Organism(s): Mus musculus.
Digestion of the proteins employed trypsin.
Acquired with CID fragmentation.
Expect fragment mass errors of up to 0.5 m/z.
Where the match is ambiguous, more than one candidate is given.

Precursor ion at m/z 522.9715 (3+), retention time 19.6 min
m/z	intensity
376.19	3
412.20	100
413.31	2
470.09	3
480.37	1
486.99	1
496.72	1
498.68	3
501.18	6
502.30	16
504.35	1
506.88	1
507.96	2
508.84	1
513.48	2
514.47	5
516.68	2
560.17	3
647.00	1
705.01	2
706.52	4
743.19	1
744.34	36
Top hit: (tmt)-ARPGPDPSPSK(tmt), probability 99%
Molecular formula: C63[13C]8H117N17[15N]2O20
Calculated monoisotopic mass: 1565.8931 Da
Backbone bonds with an ion: 3 of 10
Protein's organism: Mus musculus
Residues the ladder does not order: A1-D6, P7-S8, P9-S10
Annotated peaks: 376.19 = y(1), 412.20 = b(6)^2, 560.17 = y(3), 744.34 = y(5)